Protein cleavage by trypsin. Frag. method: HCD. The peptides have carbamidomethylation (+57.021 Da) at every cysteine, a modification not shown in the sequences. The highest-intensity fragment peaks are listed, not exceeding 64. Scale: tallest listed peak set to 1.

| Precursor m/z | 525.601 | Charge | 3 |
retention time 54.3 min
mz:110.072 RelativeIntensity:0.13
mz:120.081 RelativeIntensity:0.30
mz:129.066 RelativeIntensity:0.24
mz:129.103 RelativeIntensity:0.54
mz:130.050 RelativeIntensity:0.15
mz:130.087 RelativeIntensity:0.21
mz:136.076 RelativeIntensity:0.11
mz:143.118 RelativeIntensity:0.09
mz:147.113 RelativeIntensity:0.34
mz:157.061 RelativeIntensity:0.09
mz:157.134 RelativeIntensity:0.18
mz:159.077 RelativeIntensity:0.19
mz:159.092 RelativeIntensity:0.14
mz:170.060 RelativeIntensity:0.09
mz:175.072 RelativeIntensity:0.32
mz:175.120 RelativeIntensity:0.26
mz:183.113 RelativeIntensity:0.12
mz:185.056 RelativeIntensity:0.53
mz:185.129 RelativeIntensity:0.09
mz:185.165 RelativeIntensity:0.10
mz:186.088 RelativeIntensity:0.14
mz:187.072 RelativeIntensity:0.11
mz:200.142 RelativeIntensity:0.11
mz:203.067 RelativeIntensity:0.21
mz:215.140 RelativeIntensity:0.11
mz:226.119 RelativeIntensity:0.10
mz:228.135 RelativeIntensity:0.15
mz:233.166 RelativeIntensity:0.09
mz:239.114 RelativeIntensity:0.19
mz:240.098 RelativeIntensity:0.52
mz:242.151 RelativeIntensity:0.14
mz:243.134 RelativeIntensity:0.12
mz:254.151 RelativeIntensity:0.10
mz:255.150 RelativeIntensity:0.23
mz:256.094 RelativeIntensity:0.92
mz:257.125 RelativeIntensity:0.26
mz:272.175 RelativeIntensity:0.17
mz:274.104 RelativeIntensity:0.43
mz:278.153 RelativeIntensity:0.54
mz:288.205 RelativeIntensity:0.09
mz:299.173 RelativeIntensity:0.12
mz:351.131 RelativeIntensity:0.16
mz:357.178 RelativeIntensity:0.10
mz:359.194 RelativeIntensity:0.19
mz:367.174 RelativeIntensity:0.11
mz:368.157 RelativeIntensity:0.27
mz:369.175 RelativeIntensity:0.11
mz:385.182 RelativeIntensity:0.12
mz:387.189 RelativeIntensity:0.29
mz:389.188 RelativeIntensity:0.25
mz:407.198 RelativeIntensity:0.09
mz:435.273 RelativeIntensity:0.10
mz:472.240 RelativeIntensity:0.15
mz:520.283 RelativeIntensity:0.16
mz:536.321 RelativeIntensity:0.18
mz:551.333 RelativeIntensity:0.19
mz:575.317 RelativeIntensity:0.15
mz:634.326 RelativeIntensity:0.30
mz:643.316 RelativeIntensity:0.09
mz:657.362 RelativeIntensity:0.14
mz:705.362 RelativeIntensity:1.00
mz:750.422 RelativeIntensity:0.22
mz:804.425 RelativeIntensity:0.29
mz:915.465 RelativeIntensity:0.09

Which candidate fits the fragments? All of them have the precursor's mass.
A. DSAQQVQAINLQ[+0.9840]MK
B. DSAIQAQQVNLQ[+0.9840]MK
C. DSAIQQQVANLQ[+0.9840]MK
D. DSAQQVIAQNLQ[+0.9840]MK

Select C (DSAIQQQVANLQ[+0.9840]MK).

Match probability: 99%
Fragment assignments:
| m/z | ion |
|---|---|
| 129.103 | y1-H2O+ |
| 130.087 | y1-NH3+ |
| 147.113 | y1+ |
| 157.134 | internal-AI-CO |
| 159.077 | internal-SA |
| 175.072 | a2+ |
| 185.056 | b2-H2O+ |
| 185.129 | internal-AI |
| 186.088 | internal-AN |
| 203.067 | b2+ |
| 215.140 | internal-LQ[+0.9840]-CO |
| 228.135 | internal-QV |
| 242.151 | internal-IQ |
| 243.134 | internal-LQ[+0.9840] |
| 256.094 | b3-H2O+ |
| 257.125 | internal-QQ |
| 274.104 | b3+ |
| 278.153 | y2+ |
| 299.173 | internal-QVA |
| 357.178 | internal-NLQ[+0.9840] |
| 359.194 | a4+ |
| 369.175 | b4-H2O+ |
| 385.182 | internal-QQQ |
| 387.189 | b4+ |
| 389.188 | y3-H2O+ |
| 407.198 | y3+ |
| 520.283 | y4+ |
| 634.326 | y5+ |
| 705.362 | y6+ |
| 804.425 | y7+ |
| 915.465 | y8-NH3+ |